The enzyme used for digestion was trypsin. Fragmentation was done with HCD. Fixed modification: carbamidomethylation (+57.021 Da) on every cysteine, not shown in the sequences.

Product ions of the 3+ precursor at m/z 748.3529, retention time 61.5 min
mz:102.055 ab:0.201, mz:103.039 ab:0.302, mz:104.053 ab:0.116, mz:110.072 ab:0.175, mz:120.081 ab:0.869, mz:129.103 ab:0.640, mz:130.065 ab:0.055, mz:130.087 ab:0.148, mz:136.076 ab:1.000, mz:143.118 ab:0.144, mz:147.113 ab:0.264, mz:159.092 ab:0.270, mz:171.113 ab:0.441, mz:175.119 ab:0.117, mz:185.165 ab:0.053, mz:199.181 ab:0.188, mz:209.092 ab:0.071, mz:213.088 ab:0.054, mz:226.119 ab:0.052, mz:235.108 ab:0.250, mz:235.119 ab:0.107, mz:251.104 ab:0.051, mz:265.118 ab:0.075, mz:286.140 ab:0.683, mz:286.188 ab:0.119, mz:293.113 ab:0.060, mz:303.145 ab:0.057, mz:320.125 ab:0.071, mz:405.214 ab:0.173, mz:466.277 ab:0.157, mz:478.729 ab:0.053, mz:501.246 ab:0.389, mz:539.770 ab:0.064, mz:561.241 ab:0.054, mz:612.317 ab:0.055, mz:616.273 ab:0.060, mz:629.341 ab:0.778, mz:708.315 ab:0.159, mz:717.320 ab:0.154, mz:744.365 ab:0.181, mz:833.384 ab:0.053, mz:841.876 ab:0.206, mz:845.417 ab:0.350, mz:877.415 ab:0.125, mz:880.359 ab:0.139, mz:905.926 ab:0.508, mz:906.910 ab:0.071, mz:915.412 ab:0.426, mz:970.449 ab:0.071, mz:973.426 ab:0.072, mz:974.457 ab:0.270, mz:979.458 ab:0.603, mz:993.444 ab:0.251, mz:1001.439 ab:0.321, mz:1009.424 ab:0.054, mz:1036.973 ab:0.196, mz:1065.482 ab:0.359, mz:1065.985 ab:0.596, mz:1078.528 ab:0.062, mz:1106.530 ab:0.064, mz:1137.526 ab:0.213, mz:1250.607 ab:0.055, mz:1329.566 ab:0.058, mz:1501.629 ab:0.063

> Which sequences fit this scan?
* IGDFGMTRDIYETDYYRK (secure)

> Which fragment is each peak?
[(102.055, "imm(E)"), (104.053, "imm(M)"), (120.081, "imm(F)"), (129.103, "y1-H2O"), (130.087, "y1-NH3"), (136.076, "imm(Y)"), (143.118, "a2"), (147.113, "y1"), (171.113, "b2"), (265.118, "int YE-CO"), (286.140, "b3"), (286.188, "y2-NH3"), (293.113, "int YE"), (320.125, "int GDF"), (466.277, "y3"), (478.729, "y7-H2O++"), (612.317, "y4-NH3"), (629.341, "y4"), (744.365, "y5"), (845.417, "y6"), (877.415, "y13++"), (905.926, "y14++"), (970.449, "y15-H2O++"), (974.457, "y7"), (979.458, "y15++"), (993.444, "b9"), (1036.973, "y16++"), (1065.482, "y17++"), (1065.985, "y17++ isotope"), (1106.530, "b10"), (1137.526, "y8"), (1250.607, "y9")]